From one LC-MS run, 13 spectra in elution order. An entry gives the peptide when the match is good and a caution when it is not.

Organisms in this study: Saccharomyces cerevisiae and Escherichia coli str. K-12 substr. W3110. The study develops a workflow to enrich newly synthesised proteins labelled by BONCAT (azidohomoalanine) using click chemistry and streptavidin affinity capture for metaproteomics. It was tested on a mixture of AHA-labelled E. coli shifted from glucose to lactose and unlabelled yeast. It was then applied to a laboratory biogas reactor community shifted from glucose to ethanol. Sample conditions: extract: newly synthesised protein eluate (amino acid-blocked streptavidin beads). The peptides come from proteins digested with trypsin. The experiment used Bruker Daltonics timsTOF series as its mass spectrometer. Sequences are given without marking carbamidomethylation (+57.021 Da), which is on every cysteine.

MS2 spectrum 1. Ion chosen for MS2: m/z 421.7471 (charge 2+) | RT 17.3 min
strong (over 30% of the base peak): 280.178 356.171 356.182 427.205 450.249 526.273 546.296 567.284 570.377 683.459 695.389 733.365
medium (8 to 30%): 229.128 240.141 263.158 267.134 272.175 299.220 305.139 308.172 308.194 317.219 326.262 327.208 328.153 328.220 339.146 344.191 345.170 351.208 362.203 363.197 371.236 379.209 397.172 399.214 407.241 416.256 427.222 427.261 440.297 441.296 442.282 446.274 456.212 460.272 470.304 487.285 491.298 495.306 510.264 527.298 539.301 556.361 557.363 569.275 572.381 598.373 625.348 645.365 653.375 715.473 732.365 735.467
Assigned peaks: nothing assigned
Interpretation: no peptide assigned

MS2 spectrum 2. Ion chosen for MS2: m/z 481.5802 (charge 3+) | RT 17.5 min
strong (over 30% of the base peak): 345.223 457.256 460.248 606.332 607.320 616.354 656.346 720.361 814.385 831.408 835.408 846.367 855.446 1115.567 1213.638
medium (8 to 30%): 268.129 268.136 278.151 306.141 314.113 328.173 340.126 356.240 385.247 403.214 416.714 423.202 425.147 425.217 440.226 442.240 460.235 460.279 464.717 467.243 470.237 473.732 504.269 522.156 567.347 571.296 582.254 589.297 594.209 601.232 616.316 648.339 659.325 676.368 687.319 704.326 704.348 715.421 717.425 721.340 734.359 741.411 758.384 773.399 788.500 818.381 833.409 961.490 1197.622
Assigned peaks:
- b3, 328.173
- y4-NH3, 440.226
- y4, 457.256
- y5, 571.296
- y11 2+, 656.346
- y6, 734.359
- y7-NH3, 814.385
- y7, 831.408
- y9, 1115.567
- y10-NH3, 1197.622
Interpretation: MPVQRPYNPNAR
Confidence: secure, 99%
Other possibilities: none
Organism: Escherichia coli
Peptide ends: one end was not made by the enzyme

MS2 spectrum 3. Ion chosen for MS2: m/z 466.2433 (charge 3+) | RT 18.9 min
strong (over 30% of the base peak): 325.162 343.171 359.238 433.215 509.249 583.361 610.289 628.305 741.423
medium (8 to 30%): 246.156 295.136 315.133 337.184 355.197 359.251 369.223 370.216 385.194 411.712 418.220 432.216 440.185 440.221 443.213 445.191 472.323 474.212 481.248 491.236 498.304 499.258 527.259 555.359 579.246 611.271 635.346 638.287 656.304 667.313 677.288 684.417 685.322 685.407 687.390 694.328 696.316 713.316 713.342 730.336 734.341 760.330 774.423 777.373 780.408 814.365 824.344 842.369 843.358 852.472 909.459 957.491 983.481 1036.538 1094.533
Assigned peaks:
- y2, 246.156
- b3-H2O, 325.162
- b3, 343.171
- y3, 359.238
- b4, 440.221
- y4, 472.323
- a5, 499.258
- b5-H2O, 509.249
- b5, 527.259
- y5, 555.359
- a6, 628.305
- b6-H2O, 638.287
- b6, 656.304
- y6, 684.417
- a7, 685.322
- b7, 713.316
- y7, 741.423
- a8, 814.365
- b8-H2O, 824.344
- b8, 842.369
- y8-H2O, 852.472
- y9, 957.491
- y10-H2O, 1036.538
Interpretation: EGRPSEGET(-h2o)LIAR
Confidence: probable, 85%
Other possibilities: none
Organism: Escherichia coli

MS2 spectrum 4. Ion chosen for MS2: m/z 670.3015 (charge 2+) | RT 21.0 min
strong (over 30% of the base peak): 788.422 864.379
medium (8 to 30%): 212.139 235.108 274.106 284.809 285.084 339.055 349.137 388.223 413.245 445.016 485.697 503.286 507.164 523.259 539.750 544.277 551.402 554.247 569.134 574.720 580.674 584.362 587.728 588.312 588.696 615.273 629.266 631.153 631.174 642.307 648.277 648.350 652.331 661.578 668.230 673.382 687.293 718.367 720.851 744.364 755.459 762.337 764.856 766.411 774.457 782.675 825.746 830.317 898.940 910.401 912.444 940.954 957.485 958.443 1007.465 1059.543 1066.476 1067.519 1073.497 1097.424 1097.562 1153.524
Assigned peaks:
- b3, 274.106
- y6, 673.382
- y7, 788.422
- y10, 1153.524
Interpretation: ADSDYDVKAEVQ
Confidence: uncertain, 55%
Other possibilities: none

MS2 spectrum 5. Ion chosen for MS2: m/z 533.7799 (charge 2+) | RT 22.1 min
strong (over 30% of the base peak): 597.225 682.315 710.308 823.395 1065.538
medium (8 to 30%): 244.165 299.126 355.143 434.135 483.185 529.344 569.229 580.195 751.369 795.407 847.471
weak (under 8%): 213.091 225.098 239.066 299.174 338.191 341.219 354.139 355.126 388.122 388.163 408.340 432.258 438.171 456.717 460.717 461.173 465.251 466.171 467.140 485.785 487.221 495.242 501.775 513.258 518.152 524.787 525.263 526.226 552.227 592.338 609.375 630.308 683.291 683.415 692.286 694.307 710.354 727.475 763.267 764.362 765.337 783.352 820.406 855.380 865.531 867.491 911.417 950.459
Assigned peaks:
- b2-H2O, 225.098
- y2, 244.165
- int NLL, 341.219
- b3-H2O, 354.139
- b3-NH3, 355.126
- b4, 483.185
- prec-NH3 2+, 525.263
- a5, 569.229
- b5-NH3, 580.195
- b5, 597.225
- a6, 682.315
- b6, 710.308
- b7, 823.395
Interpretation: QNEE(-h2o)NLLPK
Confidence: uncertain, 60%
Other possibilities: QNE(-h2o)ENLLPK [outside chance, 10%]
Positional isomers that this scan does not fully resolve.

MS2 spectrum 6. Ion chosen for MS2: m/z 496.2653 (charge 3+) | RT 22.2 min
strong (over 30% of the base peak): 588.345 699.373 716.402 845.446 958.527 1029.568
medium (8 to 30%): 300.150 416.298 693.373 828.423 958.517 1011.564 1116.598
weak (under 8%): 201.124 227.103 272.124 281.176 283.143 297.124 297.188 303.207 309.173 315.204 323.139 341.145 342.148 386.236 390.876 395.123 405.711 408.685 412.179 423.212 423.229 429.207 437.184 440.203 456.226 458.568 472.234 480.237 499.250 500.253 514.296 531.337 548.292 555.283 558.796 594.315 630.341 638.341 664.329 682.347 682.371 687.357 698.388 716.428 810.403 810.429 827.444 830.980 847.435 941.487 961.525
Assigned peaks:
- a2, 201.124
- int EAA, 272.124
- b3, 300.150
- y3, 416.298
- y7 2+, 423.229
- y4-NH3, 514.296
- y10 2+, 558.796
- y5, 588.345
- y11 2+, 594.315
- y6-H2O, 698.388
- y6-NH3, 699.373
- y6, 716.402
- y7-H2O, 827.444
- y7-NH3, 828.423
- y7, 845.446
- y8, 958.527
- y9-H2O, 1011.564
- y9, 1029.568
- y10, 1116.598
Interpretation: VEAASALEQGDLKR
Confidence: secure, 99%
Other possibilities: none
Organism: Escherichia coli
Peptide ends: one end was not made by the enzyme

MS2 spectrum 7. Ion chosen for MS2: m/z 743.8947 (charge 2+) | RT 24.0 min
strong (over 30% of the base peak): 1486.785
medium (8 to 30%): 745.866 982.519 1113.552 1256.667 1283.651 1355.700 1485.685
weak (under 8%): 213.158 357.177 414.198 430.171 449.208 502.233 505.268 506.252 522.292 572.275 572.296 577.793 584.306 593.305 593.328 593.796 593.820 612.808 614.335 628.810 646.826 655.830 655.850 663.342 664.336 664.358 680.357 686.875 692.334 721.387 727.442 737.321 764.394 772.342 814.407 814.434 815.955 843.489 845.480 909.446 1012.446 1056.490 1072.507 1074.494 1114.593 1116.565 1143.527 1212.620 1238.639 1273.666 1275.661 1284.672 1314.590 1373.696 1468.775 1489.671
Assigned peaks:
- b2, 213.158
- b4, 505.268
- y12-H2O 2+, 628.810
- b7, 814.407
- y9, 845.480
- y10, 982.519
- a12, 1256.667
- b12, 1284.672
- b13, 1355.700
- y13, 1373.696
- prec, 1486.785
Interpretation: LVYEHTAKGDVAAL
Confidence: favoured, 65%
Other possibilities: none

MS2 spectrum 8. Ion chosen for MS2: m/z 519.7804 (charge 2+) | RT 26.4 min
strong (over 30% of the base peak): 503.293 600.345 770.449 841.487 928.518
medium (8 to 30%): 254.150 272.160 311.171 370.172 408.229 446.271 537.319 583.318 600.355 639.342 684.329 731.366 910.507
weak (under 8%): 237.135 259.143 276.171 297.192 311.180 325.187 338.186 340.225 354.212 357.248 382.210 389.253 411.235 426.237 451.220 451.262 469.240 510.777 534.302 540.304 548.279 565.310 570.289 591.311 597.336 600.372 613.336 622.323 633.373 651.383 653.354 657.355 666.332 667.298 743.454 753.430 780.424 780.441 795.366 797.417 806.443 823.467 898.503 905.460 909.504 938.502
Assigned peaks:
- y3, 370.172
- b4-H2O, 451.262
- y4, 469.240
- prec-H2O 2+, 510.777
- y5, 570.289
- b6-H2O, 651.383
- y6-H2O, 666.332
- y6-NH3, 667.298
- y6, 684.329
- y7, 797.417
- b7, 806.443
- y8, 910.507
Interpretation: QLINTVHVD
Confidence: probable, 90%
Other possibilities: none
Organism: Escherichia coli
Peptide ends: one end was not made by the enzyme

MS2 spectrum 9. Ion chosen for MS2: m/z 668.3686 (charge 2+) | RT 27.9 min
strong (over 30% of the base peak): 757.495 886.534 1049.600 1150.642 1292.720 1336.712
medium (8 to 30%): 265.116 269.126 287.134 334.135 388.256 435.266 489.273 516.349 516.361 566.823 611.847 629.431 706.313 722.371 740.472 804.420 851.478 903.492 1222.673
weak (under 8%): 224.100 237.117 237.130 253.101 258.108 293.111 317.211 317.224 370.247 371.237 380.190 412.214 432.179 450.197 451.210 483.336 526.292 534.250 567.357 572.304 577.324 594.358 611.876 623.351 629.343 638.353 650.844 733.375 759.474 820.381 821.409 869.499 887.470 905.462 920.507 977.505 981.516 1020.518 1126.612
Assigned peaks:
- int EQ, 258.108
- int TY, 265.116
- b3-H2O, 269.126
- b3, 287.134
- int YE, 293.111
- y4-H2O, 370.247
- y4, 388.256
- b4, 450.197
- y5, 516.349
- y10-H2O 2+, 566.823
- y6, 629.431
- y7-NH3, 740.472
- y7, 757.495
- b7, 820.381
- y8-NH3, 869.499
- y8, 886.534
- y9, 1049.600
- y10, 1150.642
Interpretation: (carb)-AATYEQIKAAVK
Confidence: favoured, 80%
Other possibilities: none

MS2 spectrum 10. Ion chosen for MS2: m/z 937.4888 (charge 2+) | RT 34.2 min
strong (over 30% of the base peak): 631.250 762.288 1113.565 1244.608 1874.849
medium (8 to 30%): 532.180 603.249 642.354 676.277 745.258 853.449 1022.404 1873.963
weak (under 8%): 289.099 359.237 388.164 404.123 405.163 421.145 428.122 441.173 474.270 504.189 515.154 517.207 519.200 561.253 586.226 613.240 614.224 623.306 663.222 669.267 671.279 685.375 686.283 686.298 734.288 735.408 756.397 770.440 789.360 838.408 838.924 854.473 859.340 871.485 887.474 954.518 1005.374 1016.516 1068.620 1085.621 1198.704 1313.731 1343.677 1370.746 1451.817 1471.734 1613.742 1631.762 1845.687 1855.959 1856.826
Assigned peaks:
- y4, 405.163
- y6, 561.253
- y7, 676.277
- b14 2+, 735.408
- b7, 770.440
- y8, 789.360
- b8-NH3, 854.473
- b8, 871.485
- b9-H2O, 954.518
- b10, 1085.621
- b11, 1198.704
- b12, 1313.731
- b13, 1370.746
- b14-H2O, 1451.817
- prec, 1873.963
Interpretation: VVINKDTTTIIDGVGEEA
Confidence: probable, 90%
Other possibilities: none
Organism: Escherichia coli
Peptide ends: one end was not made by the enzyme

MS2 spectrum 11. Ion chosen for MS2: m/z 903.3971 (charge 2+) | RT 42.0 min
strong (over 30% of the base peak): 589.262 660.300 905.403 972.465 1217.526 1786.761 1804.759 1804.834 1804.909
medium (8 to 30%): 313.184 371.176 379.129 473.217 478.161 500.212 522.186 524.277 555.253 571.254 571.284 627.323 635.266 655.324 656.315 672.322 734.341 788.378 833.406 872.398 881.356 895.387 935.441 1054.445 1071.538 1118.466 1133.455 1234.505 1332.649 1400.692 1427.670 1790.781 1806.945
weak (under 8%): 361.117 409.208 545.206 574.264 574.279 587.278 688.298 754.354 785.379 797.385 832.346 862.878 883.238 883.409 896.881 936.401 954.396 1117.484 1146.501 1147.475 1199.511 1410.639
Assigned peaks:
- b3, 313.184
- y3-H2O, 361.117
- int PLC, 371.176
- y3, 379.129
- b6-NH3, 555.253
- y5-H2O, 571.254
- y5, 589.262
- b7-H2O, 655.324
- b7-NH3, 656.315
- y6, 660.300
- y10, 1133.455
- b11, 1146.501
- b12-H2O, 1199.511
- b12, 1217.526
- y11, 1234.505
- b14-NH3, 1410.639
- b14, 1427.670
Interpretation: VNVAGMTPDNM(ox)APLCEA
Confidence: favoured, 75%
Other possibilities: none

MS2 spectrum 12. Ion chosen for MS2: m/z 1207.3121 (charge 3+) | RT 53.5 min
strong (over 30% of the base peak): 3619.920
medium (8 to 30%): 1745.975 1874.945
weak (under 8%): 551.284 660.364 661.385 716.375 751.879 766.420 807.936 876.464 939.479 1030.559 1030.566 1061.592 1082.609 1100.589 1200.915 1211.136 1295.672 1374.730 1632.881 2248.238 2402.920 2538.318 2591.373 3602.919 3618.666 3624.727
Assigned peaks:
- int PENPI, 551.284
- y6, 660.364
- y16 2+, 807.936
- y10, 1030.559
- b10, 1082.609
- b24 2+, 1295.672
- b15, 1632.881
- b16, 1745.975
- y18, 1874.945
- b20, 2248.238
- y24, 2538.318
- prec, 3619.920
Interpretation: ITLQN(deam)GKLNVPENPIIPYIEGDGIGVDVTPAMLK
Confidence: uncertain, 45%
Other possibilities: ITLQNGKLN(deam)VPENPIIPYIEGDGIGVDVTPAMLK [outside chance, 10%]
Positional isomers that this scan does not fully resolve.

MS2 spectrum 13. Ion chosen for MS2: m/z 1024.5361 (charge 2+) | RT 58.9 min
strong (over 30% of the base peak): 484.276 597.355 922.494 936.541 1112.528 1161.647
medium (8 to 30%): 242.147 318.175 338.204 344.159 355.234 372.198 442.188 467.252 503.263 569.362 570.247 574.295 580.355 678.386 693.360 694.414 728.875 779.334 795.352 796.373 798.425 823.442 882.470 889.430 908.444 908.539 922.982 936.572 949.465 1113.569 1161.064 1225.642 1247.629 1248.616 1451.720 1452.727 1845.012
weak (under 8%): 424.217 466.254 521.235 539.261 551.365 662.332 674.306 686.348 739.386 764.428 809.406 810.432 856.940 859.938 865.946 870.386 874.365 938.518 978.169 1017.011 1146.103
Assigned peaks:
- b2, 242.147
- y2, 318.175
- b3-NH3, 338.204
- int SAGQ, 344.159
- b3, 355.234
- b4-NH3, 467.252
- b4, 484.276
- y4, 503.263
- a5, 569.362
- int PESAGQ, 570.247
- y5, 574.295
- b5, 597.355
- b6, 694.414
- b7, 823.442
- y8-NH3, 870.386
- a8, 908.539
- b8, 936.541
- y10, 1112.528
- b10, 1161.647
- y11, 1225.642
- y13, 1451.720
Interpretation: QLIELPELPQPESAGQLW
Confidence: secure, 98%
Other possibilities: none
Organism: Escherichia coli
Peptide ends: one end was not made by the enzyme